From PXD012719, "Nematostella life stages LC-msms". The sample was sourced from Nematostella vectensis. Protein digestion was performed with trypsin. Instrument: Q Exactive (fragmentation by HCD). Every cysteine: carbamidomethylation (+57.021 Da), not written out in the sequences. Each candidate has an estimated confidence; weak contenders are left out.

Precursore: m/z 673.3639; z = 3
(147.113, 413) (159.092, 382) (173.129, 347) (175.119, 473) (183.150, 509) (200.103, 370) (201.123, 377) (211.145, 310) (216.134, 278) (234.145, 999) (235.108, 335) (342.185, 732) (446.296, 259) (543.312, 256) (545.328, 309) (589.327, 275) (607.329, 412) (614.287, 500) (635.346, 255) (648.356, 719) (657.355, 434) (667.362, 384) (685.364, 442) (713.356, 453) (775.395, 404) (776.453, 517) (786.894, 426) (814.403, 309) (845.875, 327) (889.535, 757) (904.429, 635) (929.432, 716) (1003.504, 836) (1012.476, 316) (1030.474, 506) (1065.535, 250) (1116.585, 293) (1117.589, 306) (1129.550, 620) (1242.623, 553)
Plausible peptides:
#1 DRVNEVTDTVLKSDLVSK: 0.99
PTMs: none
Calculated mass: 2017.0691 Da
Precursor error: +0.4 ppm
Share of listed intensity explained: 58%
Bond coverage: 11 of 17
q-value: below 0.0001
Protein match: Succinate-semialdehyde dehydrogenase (NEMVEDRAFT_v1g162370, A7RT61)
Protein positions: 214-231
Organism: Nematostella vectensis
Measured neutral mass: 2017.070 Da
Stretches of unproven order: D1-E5, S13-D14, L15-V16
Annotated peaks: y1+ = 147.113, int. VT-CO = 173.129, int. VT = 201.123, y2-H2O+ = 216.134, y2+ = 234.145, y4+ = 446.296, y5-H2O+ = 543.312, y10++ = 545.328, b5+ = 614.287, y6+ = 648.356, precursor-H2O+++ = 667.362, a6+ = 685.364, b6+ = 713.356, y7+ = 776.453, b14++ = 786.894, b7+ = 814.403, y8+ = 889.535, b8+ = 929.432, b9-H2O+ = 1012.476, b9+ = 1030.474, b10+ = 1129.550, b11+ = 1242.623